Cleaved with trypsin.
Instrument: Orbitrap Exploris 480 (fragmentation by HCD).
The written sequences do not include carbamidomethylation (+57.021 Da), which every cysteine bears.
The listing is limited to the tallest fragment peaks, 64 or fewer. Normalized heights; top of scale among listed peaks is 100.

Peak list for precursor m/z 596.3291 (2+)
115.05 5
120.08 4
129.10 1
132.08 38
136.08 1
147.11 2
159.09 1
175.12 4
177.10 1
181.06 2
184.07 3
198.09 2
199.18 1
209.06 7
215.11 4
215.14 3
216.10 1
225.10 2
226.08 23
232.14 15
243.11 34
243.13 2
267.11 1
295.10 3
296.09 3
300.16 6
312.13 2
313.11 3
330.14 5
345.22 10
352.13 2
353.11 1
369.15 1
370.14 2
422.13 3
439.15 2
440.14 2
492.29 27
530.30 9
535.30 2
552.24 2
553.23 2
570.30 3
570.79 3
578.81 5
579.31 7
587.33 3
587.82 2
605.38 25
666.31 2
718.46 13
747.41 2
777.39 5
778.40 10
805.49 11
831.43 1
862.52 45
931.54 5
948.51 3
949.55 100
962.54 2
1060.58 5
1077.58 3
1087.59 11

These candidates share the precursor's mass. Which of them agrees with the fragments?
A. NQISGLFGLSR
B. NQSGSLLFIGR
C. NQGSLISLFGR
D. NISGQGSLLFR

B
Matched b and y ion counts: 3 for A, 11 for B, 6 for C and 1 for D.

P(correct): 0.99
Explained peaks:
175.12: y1 +R
232.14: y2 +G
345.22: y3 +I
492.29: y4 +F
605.38: y5 +L
718.46: y6 +L
805.49: y7 +S
862.52: y8 +G
949.55: y9 +S
243.11: b2 +NQ
330.14: b3 +S
931.54: y9-H2O
1060.58: y10-NH3
530.30: y10-H2O^2+
225.10: b2-H2O
226.08: b2-NH3
312.13: b3-H2O
313.11: b3-NH3
369.15: b4-H2O
370.14: b4-NH3
215.11: a2
587.33: precursor-H2O^2+
587.82: precursor-NH3^2+
198.09: internal-QS-H2O
216.10: internal-QS
120.08: imm(F)